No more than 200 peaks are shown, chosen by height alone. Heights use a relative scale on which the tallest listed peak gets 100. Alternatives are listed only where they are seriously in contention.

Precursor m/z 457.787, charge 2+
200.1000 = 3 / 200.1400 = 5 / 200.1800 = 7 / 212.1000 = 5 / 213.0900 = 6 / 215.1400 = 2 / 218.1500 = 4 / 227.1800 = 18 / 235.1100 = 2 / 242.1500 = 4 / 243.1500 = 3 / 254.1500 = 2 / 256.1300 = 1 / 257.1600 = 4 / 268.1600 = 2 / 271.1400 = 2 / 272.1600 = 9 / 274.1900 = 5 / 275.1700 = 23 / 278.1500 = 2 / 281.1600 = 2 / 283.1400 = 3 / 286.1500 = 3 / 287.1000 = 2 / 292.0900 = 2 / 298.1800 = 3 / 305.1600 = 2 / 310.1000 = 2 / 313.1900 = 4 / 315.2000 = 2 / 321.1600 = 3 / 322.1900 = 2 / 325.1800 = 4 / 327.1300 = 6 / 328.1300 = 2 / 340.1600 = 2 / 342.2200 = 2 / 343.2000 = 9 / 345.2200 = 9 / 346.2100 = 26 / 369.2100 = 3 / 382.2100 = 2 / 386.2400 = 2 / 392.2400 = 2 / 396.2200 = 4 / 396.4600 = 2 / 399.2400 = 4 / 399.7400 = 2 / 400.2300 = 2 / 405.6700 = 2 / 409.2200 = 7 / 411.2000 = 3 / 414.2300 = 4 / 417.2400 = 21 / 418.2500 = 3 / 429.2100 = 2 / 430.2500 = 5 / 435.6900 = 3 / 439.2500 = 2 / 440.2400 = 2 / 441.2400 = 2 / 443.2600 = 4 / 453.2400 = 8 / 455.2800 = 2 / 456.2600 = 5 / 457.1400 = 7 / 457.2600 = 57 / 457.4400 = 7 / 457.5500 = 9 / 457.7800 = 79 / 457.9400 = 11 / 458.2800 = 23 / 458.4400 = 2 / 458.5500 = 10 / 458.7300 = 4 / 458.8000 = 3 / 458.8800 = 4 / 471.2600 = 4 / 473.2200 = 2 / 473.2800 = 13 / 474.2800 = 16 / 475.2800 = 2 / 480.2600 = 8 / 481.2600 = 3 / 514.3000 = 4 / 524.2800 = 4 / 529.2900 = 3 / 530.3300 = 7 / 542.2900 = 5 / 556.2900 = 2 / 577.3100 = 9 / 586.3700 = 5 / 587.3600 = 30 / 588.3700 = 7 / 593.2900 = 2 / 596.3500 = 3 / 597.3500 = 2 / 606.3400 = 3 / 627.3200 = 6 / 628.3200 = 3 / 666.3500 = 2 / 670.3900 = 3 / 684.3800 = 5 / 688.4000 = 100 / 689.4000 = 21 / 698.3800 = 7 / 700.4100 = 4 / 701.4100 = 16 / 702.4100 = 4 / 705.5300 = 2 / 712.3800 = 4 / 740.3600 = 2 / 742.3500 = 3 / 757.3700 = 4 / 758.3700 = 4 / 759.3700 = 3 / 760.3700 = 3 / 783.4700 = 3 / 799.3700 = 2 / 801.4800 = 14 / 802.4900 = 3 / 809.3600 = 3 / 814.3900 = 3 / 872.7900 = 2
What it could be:
#1 IITGLAAGAK 0.99
Mods: none
Chemical formula: C41H75N11O12
Monoisotopic mass: 913.5597 Da
Matched intensity: 36%
Backbone bonds with an ion: 8 of 9
Taxon: Rattus norvegicus
Marked peaks: 688.4000 = y8, 587.3600 = y7, 346.2100 = y4, 275.1700 = y3, 417.2400 = y5, 689.4000 = y8+i, 227.1800 = b2, 801.4800 = y9, 272.1600 = int. ITG, 343.2000 = int. TGLA, 530.3300 = y6, 200.1400 = y2-H2O, 218.1500 = y2, 257.1600 = y6-NH3²⁺, 242.1500 = int. GLA, 313.1900 = int. GLAA, 783.4700 = y9-H2O, 802.4900 = y9+i, 670.3900 = y8-H2O, 392.2400 = y9-H2O²⁺, 254.1500 = int. ITG-H2O, 271.1400 = int. AAGA

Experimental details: The sample material stems from Rattus norvegicus. For digestion, trypsin was used. Measurements were performed with Q Exactive HF-X as the instrument.